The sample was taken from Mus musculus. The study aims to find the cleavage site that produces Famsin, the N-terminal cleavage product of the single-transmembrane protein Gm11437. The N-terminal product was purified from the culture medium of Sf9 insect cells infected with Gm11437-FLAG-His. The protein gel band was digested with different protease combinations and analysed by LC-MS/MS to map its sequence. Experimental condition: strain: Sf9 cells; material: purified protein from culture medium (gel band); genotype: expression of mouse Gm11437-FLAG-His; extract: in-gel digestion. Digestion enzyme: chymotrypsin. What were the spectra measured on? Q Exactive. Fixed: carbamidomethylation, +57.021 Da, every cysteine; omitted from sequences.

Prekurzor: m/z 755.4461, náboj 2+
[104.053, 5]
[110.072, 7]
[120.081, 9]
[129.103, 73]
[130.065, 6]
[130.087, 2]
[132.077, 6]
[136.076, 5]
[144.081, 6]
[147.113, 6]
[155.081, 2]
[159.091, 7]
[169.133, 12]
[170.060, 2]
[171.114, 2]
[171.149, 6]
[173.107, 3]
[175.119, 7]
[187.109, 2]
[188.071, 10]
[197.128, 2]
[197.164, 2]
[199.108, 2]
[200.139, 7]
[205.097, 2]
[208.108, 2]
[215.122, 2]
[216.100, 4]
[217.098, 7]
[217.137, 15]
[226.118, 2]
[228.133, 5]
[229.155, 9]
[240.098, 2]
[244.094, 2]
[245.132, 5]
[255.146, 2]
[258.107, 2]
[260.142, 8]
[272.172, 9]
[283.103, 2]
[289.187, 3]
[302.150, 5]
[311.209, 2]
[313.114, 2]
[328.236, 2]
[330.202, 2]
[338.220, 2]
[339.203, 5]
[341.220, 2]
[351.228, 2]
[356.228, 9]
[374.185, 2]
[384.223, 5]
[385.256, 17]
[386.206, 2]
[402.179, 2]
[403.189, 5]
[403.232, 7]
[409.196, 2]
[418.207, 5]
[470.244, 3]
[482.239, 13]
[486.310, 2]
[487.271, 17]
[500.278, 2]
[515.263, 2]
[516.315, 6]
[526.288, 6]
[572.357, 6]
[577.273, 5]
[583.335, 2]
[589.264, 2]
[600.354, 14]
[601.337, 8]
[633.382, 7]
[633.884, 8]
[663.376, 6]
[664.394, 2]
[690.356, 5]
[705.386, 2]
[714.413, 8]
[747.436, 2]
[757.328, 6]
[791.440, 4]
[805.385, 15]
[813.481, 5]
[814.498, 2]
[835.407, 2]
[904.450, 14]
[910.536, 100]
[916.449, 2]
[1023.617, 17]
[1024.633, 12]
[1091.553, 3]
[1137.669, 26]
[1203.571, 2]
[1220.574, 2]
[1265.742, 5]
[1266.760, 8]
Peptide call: IMKNLPVITDLPR
Estimated probability: 99%
Modifications: none | Calculated mass: 1508.8749 Da | Precursor error: +1.8 ppm | Intensity explained: 43% | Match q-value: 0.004 | Protein match: Uncharacterized protein C17orf78 homolog (Gm11437, Q5QR91) | Organism: Mus musculus | Observed mass: 1508.878 Da | Stretches of unproven order: I1-M2
Assigned peaks: 910.536 y8 | 1137.669 y10 | 385.256 y3 | 1023.617 y9 | 487.271 b4 | 217.137 a2 | 600.354 b5 | 272.172 y2 | 356.228 int. KNL | 714.413 y6 | 601.337 y5 | 633.884 y11^2+ M+1 | 633.382 y11^2+ | 175.119 y1 | 572.357 a5 | 526.288 int. PVITD | 245.132 b2 | 813.481 y7 | 104.053 imm. M | 470.244 b4-NH3 | 374.185 int. MKN | 255.146 y2-NH3 | 583.335 b5-NH3 | 500.278 y4